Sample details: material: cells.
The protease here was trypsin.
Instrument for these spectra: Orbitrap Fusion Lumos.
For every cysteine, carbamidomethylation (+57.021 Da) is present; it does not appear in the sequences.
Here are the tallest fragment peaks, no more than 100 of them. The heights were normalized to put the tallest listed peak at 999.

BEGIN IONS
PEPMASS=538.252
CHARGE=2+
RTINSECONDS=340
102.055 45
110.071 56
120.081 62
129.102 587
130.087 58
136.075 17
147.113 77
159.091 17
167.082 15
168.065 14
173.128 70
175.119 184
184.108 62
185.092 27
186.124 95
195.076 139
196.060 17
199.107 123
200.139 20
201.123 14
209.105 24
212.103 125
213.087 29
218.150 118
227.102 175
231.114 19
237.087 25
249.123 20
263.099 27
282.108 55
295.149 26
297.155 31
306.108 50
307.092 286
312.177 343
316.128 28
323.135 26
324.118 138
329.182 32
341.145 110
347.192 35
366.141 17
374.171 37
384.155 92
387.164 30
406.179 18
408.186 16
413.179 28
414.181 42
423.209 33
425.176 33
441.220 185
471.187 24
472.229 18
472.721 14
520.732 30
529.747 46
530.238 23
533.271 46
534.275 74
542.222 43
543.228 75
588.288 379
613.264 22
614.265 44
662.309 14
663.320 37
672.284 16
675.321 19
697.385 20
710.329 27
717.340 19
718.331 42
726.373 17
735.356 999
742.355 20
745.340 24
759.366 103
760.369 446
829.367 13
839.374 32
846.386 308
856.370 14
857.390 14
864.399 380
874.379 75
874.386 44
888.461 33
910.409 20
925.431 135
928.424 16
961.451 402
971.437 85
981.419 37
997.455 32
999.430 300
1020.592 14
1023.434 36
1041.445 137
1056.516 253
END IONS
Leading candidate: NPEFFEHR, probability 0.99
Mods: none
Theoretical neutral mass: 1074.4883 Da
Precursor neutral mass: 1074.489 Da
Identified fragments: 735.356 is y5 | 961.451 is y7 | 864.399 is y6 | 588.288 is y4 | 312.177 is y2 | 846.386 is y6-H2O | 441.220 is y3 | 175.119 is y1 | 227.102 is int(PE) | 195.076 is b2-NH3 | 324.118 is b3-NH3 | 212.103 is b2 | 199.107 is int(PE-CO) | 341.145 is b3 | 120.081 is imm F | 184.108 is a2 | 110.071 is imm H | 102.055 is imm E | 718.331 is y5-NH3 | 374.171 is int(PEF) | 423.209 is y3-H2O | 295.149 is y2-NH3 | 323.135 is b3-H2O | 471.187 is b4-NH3 | 717.340 is y5-H2O | 472.721 is y7-NH3²⁺